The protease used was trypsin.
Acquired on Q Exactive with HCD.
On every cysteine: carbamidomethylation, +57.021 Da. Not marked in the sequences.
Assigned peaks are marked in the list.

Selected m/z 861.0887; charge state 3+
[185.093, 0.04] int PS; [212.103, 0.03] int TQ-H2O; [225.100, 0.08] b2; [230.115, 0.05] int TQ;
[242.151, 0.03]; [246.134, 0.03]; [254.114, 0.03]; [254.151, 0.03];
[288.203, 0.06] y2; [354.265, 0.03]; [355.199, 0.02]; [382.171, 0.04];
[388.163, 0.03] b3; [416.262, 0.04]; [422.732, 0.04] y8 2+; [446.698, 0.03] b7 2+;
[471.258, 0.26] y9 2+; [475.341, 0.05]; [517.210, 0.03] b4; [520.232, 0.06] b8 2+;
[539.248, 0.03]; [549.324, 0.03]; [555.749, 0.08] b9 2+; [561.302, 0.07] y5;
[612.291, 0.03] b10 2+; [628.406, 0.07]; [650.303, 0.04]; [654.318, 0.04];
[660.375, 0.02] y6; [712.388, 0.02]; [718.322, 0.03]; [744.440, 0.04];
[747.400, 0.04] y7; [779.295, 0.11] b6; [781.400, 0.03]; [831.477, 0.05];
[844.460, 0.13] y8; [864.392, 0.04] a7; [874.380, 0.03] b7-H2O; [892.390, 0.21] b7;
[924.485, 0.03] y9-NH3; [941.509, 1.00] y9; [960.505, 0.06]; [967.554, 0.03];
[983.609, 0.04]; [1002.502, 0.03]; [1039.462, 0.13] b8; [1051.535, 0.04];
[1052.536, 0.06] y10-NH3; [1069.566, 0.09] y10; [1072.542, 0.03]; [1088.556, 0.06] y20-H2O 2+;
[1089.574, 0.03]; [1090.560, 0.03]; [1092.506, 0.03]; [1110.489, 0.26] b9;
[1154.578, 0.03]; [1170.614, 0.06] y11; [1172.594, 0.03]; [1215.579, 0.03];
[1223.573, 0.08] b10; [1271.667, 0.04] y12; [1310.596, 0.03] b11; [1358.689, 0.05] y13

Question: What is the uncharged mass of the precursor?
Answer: Result 2580.244 Da; calc: (m/z − 1.00728) × 3.

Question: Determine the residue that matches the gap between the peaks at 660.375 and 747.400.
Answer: The gap is 87.025, which matches serine (S), residue mass 87.032.

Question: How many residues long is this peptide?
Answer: The peptide is 23 residues long.

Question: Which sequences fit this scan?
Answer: SHYEFDIFALSTTQPPSVSGELR (prob. 99%)

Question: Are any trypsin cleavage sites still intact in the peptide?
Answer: Count: 0.

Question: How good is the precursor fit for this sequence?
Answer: The m/z should be 861.0905 in theory, so the error is -2.1 ppm.

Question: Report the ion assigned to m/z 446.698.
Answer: The ion b7 2+ accounts for m/z 446.698: the first 7 residues (SHYEFDI), charge 2+.

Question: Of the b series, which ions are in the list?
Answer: b2, b3, b4, b6, b7, b8, b9, b10 and b11.